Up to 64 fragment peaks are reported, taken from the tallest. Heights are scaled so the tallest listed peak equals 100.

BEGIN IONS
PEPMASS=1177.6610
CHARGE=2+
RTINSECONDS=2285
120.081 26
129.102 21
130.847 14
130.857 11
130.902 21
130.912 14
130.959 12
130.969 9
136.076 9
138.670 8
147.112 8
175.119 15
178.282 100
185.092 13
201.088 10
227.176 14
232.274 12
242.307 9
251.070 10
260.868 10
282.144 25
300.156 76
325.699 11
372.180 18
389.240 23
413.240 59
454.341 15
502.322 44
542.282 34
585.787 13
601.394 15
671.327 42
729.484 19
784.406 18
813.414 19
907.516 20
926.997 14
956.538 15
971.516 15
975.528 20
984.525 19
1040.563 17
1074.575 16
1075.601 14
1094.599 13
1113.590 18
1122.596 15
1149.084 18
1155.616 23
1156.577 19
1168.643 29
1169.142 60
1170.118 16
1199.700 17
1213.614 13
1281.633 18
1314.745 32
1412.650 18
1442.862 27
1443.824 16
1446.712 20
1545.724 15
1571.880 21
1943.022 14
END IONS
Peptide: [+42.0106]-ASVLEELQKDLEEVKVLLEK
Confidence in the match: 99%
Not ruled out: none
Modifications: acetylation on the N-terminus | Chemical formula: C105H180N24O36 | Calculated mass: 2353.2992 Da | Bonds covered: 13 of 19 | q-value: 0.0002 | From protein: Calcyclin-binding protein (Cacybp, Q9CXW3) | Residues: 2-21 | Observed mass: 2353.307 Da | Order not shown by the fragments: A1-S2, D10-V14, L18-E19
Assigned peaks:
* 129.102 = y1-H2O
* 147.112 = y1
* 201.088 = b2
* 227.176 = internal-LL
* 282.144 = b3-H2O
* 300.156 = b3
* 389.240 = y3
* 413.240 = b4
* 454.341 = internal-KVLL
* 502.322 = y4
* 542.282 = b5
* 601.394 = y5
* 671.327 = b6
* 729.484 = y6
* 784.406 = b7
* 813.414 = b14++
* 926.997 = b16++
* 1040.563 = b9
* 1168.643 = precursor-H2O++
* 1169.142 = precursor-NH3++
* 1314.745 = y11
* 1442.862 = y12

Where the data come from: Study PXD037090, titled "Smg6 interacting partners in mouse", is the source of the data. Sample: Mus musculus. Sample conditions: material: chromatoid body from testis; genotype: control (Smg6 floxed, Ngn3-Cre negative); extract: DDX4 immunoprecipitation (chromatoid body isolation). Protease used: trypsin. Measured on LTQ Orbitrap Elite (HCD).